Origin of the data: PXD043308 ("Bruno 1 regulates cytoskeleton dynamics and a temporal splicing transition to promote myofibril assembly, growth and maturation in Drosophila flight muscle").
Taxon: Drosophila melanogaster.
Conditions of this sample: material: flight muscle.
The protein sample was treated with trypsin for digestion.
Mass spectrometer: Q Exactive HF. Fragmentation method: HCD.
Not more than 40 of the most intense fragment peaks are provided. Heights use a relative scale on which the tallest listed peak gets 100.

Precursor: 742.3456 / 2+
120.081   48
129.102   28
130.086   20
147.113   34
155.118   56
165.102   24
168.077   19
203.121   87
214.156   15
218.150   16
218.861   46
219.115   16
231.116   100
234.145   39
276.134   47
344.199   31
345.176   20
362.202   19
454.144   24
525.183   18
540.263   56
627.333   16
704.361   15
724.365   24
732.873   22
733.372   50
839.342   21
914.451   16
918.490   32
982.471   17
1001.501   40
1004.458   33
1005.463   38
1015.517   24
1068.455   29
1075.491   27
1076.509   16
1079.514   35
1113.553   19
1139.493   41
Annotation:
- y1, 147.113
- y2, 218.150
- y7, 839.342
- y9, 1068.455
- y10, 1139.493
- b2, 231.116
- b3, 344.199
- y1-H2O, 129.102
- y1-NH3, 130.086
- y9-CH4SO, 1004.458
- y10-CH4SO, 1075.491
- a2, 203.121
- y9-CH4SO isotope, 1005.463
Best hit: VMIATQEEM[Oxidation]ESAK isolated at M+1 (probable)
Modifications: oxidation on M9
Chemical formula: C60H103N15O24S2
Bond coverage: 6 of 12